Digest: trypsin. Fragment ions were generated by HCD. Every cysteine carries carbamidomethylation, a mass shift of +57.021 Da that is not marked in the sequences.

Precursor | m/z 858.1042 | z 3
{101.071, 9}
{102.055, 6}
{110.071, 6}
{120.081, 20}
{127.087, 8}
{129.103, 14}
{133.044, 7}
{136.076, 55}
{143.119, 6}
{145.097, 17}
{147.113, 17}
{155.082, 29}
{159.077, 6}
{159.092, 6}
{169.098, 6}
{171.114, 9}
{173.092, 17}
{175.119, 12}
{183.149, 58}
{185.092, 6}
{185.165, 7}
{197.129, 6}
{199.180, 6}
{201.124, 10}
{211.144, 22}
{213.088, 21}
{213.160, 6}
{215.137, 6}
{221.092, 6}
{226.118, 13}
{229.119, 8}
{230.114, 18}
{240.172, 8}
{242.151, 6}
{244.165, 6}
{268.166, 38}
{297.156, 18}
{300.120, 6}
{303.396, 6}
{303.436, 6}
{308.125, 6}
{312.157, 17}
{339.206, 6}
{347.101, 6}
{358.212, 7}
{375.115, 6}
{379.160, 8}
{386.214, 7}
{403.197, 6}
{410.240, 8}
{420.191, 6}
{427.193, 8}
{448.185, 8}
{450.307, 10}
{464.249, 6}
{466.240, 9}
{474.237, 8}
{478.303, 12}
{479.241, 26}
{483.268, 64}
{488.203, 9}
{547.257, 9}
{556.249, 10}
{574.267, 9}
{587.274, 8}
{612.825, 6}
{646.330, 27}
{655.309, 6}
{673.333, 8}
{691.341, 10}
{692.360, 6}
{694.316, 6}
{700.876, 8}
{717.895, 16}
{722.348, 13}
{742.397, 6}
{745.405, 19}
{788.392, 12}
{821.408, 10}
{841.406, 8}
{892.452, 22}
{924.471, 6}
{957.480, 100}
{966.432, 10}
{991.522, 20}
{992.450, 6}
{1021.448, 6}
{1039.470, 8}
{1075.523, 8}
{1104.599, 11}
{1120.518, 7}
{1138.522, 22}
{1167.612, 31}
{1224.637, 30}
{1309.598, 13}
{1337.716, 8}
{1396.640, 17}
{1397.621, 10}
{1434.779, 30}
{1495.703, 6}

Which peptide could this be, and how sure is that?
TASGGAFVM(ox)SNVPIGPLPDVYPPNR (prob. 0.99)

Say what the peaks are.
{"y(1)": 175.119, "y(3)": 386.214, "y(4)": 483.268, "y(5)": 646.330, "y(6)": 745.405, "y(8)": 957.480, "y(8)++": 479.241, "y(10)": 1167.612, "y(11)": 1224.637, "y(11)++": 612.825, "y(12)": 1337.716, "y(13)": 1434.779, "y(13)++": 717.895, "b(2)": 173.092, "b(8)": 691.341, "b(12)": 1138.522, "y(4)-NH3": 466.240, "b(2)-H2O": 155.082, "b(6)-H2O": 427.193, "b(7)-H2O": 574.267, "b(8)-H2O": 673.333, "b(11)-H2O": 1021.448, "b(12)-H2O": 1120.518, "a(2)": 145.097, "int IG-CO": 143.119, "int AS": 159.077, "int IG": 171.114, "int PI-CO": 183.149, "int PD-CO": 185.092, "int VP": 197.129, "int PI": 211.144, "int PD": 213.088, "int PIG": 268.166, "int PDV": 312.157, "int VM(ox)SN": 448.185, "int PIGPL": 478.303, "imm. F": 120.081, "imm. Y": 136.076}

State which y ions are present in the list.
y1, y3, y4, y5, y6, y8, y10, y11, y12 and y13.

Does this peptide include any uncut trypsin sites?
Zero missed sites.